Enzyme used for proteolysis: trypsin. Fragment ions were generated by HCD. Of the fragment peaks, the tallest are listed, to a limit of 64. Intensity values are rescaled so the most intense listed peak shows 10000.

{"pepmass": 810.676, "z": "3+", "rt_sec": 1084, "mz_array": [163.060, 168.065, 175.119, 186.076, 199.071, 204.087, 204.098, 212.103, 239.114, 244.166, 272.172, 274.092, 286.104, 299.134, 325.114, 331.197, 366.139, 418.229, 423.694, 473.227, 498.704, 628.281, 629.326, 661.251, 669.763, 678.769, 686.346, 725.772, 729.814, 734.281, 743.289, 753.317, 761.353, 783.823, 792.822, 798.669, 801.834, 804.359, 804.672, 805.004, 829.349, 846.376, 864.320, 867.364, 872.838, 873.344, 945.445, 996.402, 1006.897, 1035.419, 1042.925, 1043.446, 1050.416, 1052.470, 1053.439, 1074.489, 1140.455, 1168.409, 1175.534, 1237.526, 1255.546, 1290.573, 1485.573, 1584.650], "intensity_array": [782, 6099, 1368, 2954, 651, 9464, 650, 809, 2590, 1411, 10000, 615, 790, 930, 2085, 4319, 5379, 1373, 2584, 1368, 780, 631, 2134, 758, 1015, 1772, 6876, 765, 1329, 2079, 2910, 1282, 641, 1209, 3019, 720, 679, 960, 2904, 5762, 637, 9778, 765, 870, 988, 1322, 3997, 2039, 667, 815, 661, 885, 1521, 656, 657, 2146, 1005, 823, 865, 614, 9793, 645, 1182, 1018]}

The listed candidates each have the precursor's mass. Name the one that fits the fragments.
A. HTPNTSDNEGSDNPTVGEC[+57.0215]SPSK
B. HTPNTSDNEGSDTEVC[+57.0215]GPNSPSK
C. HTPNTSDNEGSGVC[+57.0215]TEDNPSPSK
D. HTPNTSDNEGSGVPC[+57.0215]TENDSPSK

B

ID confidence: 0.99
Peaks accounted for:
mz,ion
846.376,y_8
686.346,y_7
805.004,parent-NH3(3+)
331.197,y_3
945.445,y_9
792.822,b_15(2+)
743.289,b_14(2+)
804.672,parent-H2O(3+)
239.114,b_2
423.694,y_8(2+)
1074.489,y_10
629.326,y_6
734.281,b_14-H2O(2+)
996.402,b_9
678.769,b_13(2+)
1050.416,b_20(2+)
418.229,y_4
473.227,y_9(2+)
873.344,b_16(2+)+i
753.317,b_7
783.823,b_15-H2O(2+)
1485.573,b_14
1584.650,b_15
669.763,b_13-H2O(2+)
1140.455,b_11
872.838,b_16(2+)
299.134,internal PNS
867.364,b_8
1175.534,y_11
1035.419,b_10-H2O
212.103,internal PN
498.704,b_9(2+)
864.320,b_16-NH3(2+)
1006.897,b_19(2+)
1290.573,y_12
829.349,y_8-NH3